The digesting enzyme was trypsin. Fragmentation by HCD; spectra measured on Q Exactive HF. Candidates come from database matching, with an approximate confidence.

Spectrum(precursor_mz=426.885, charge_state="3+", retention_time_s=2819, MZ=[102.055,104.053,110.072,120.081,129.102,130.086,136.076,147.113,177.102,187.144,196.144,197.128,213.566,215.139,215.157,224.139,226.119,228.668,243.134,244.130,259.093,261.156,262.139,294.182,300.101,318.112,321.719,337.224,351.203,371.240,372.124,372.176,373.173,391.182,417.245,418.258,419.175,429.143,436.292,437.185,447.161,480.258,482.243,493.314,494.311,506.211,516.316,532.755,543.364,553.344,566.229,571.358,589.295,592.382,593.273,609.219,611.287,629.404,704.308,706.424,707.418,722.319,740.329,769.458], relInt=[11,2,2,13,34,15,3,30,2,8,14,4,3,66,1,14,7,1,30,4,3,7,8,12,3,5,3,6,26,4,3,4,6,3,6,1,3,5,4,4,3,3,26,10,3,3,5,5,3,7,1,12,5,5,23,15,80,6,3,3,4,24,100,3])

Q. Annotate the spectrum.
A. 147.113 y1+, 262.139 y2+, 391.182 y3+, 506.211 y4+, 609.219 y5+, 532.755 y9++, 589.295 y10++, 215.139 b2+, 371.240 b3+, 571.358 b5+, 129.102 y1-H2O+, 130.086 y1-NH3+, 244.130 y2-H2O+, 373.173 y3-H2O+, 197.128 b2-H2O+, 553.344 b5-H2O+, 187.144 a2+, 543.364 a5+, 318.112 int(VCD), 102.055 E immonium

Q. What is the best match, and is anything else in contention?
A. TLRISVCDEDK
ID confidence: 0.99

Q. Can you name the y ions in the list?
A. y1, y2, y3, y4, y5, y9 and y10.

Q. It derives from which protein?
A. Rabphilin-3A (Rph3a, P47708), residues 464 to 474; it is shared, with other genes numbering 1.

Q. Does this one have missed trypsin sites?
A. 1 missed: after R3.